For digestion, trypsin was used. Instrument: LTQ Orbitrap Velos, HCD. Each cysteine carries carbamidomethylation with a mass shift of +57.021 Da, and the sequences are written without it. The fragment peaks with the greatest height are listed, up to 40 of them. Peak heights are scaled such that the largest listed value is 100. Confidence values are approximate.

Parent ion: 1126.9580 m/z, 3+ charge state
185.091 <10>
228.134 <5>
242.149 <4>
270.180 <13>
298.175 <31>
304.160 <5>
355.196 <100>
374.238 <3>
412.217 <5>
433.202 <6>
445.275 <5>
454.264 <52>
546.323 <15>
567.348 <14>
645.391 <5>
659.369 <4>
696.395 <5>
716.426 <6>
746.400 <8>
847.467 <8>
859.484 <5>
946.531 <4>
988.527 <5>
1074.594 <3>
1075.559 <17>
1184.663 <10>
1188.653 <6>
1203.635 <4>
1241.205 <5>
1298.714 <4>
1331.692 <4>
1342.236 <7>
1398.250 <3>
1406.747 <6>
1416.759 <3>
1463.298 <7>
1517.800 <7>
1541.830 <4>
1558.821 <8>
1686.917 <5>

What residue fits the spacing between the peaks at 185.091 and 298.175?
It works out to 113.084, which fits leucine or isoleucine (L/I) (residue mass 113.084).

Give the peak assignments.
374.238 -> y3, 445.275 -> y4, 546.323 -> y5, 645.391 -> y6, 716.426 -> y7, 847.467 -> y8, 946.531 -> y9, 1074.594 -> y10, 1203.635 -> y11, 1331.692 -> y12, 1558.821 -> y14, 1686.917 -> y15, 1184.663 -> y22²⁺, 1241.205 -> y23²⁺, 1298.714 -> y24²⁺, 1342.236 -> y25²⁺, 1406.747 -> y26²⁺, 1463.298 -> y27²⁺, 185.091 -> b2, 298.175 -> b3, 355.196 -> b4, 454.264 -> b5, 567.348 -> b6, 696.395 -> b7, 1398.250 -> y26-NH3²⁺, 270.180 -> a3, 228.134 -> int NL, 242.149 -> int LQ

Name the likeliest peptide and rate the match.
(ac)-AALGVLESDLPSAVTLLKNLQEQVMAVTAQVK
Certainty: very strong

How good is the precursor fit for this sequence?
+1.2 ppm, based on a calculated m/z of 1126.9566.

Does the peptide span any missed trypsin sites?
After K18; 1 in total.

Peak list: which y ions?
y3, y4, y5, y6, y7, y8, y9, y10, y11, y12, y14, y15, y22, y23, y24, y25, y26 and y27.

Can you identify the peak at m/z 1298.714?
At m/z 1298.714: y24²⁺, corresponding to the last 24 residues (DLPSAVTLLKNLQEQVMAVTAQVK), charge 2+.